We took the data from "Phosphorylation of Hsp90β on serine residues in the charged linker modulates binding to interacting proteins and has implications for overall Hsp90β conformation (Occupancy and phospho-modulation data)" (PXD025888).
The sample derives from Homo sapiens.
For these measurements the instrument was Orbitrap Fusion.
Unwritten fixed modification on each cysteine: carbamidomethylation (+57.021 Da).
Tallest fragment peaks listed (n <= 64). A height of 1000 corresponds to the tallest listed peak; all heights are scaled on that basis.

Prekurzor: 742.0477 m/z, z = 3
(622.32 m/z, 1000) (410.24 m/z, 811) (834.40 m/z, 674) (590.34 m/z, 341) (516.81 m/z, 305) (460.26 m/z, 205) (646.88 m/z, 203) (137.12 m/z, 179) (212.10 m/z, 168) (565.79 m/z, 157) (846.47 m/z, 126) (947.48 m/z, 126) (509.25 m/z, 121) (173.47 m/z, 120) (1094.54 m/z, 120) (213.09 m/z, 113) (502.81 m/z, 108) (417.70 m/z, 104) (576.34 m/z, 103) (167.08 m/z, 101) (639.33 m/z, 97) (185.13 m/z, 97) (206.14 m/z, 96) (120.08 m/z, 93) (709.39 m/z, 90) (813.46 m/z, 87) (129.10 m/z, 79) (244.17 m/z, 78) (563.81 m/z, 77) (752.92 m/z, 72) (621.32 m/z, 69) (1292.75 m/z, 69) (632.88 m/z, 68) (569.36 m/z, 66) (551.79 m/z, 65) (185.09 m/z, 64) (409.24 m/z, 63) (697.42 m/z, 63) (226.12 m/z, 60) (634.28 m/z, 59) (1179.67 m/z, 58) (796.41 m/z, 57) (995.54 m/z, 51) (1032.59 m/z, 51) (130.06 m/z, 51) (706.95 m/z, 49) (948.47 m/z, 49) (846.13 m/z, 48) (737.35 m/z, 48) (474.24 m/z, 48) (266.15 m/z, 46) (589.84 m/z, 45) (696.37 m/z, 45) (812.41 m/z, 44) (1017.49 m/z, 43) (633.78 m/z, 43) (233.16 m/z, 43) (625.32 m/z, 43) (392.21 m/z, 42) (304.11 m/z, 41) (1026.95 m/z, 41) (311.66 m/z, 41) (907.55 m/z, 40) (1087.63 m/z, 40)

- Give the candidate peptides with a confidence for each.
  K[Label:13C(6)15N(2)]S[Phospho]PR[Label:13C(6)15N(4)]PAGPQLFLPDPDPQR[Label:13C(6)15N(4)]
Certainty: very high, 99%

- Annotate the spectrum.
  120.08,imm(F)
185.09,internal PD-CO
185.13,y1
206.14,b2-H3PO4
213.09,internal PD
226.12,internal PQ
304.11,b2
311.66,y5(2+)
410.24,y3
417.70,y7(2+)
460.26,b9-H3PO4(2+)
474.24,y8(2+)
509.25,b9(2+)
516.81,b10-H3PO4(2+)
565.79,b10(2+)
590.34,b11-H3PO4(2+)
622.32,y5
639.33,b11(2+)
646.88,b12-H3PO4(2+)
709.39,precursor-H3PO4(3+)
737.35,y6
752.92,b14-H3PO4(2+)
834.40,y7
947.48,y8
1017.49,b9
1094.54,y9
1179.67,b11-H3PO4
1292.75,b12-H3PO4